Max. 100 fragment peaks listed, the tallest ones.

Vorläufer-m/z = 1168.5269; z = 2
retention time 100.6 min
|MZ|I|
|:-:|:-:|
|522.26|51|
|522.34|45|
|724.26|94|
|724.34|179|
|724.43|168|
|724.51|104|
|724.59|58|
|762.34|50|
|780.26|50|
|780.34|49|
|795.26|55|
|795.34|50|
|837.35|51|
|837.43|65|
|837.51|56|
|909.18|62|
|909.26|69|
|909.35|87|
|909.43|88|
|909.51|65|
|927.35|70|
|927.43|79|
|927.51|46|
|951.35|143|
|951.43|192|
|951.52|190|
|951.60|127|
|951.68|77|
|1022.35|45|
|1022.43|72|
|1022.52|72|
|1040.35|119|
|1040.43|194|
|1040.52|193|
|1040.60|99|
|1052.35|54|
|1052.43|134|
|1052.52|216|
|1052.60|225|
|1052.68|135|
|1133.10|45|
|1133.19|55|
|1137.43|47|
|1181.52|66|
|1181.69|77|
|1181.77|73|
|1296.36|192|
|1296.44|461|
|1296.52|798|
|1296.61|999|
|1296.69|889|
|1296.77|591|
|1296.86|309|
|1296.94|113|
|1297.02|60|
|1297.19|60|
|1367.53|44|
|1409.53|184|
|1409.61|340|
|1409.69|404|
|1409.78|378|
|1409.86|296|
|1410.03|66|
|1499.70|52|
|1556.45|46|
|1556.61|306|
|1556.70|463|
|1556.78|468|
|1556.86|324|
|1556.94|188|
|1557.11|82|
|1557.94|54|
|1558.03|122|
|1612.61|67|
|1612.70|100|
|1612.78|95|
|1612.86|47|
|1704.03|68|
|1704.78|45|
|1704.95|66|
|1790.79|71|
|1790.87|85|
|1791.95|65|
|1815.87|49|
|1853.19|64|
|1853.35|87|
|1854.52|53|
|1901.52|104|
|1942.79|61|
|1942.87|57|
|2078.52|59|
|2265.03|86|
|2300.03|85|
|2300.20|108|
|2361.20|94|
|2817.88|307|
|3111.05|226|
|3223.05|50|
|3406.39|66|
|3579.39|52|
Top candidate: ISDDDSFFIDETNLSDEFVK
Posterior probability: 0.99
Lower-ranked matches: none close
Intensity explained: 24%
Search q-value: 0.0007
Protein: DHHA1 domain protein (TS59_0170, A0AAE2JT28)
Precursor neutral mass: 2335.039 Da
Order not shown by the fragments: I1-D5, S15-D16, E17-K20
Assignments:
- y4, 522.26
- y6, 724.34
- b7-H2O, 762.34
- b7, 780.26
- y7, 837.43
- b8-H2O, 909.43
- b8, 927.43
- y8, 951.43
- b9-H2O, 1022.43
- b9, 1040.43
- y9, 1052.60
- b10-H2O, 1137.43
- y10, 1181.69
- y11, 1296.61
- b12-H2O, 1367.53
- y12, 1409.69
- b13, 1499.70
- y13, 1556.78
- b14, 1612.70
- y14, 1704.03
- y15, 1790.87
- y15 M+1, 1791.95

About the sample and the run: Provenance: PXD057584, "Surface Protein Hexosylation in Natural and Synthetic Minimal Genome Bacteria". Species in the dataset: Mycoplasmoides genitalium G37 and Mycoplasma mycoides subsp. capri str. GM12. Sample details: strain: JCVI-Syn3A; material: membrane-enriched cell fraction; genotype: synthetic minimal genome; medium: SP4 medium with 3 mg/mL maltose; time: stationary phase; extract: trypsin/Lys-C digest, C18 cleanup. Digestion was done with trypsin. Which instrument? LTQ Orbitrap Velos Pro. Fragments were measured at unit resolution, so match them within 0.5 m/z.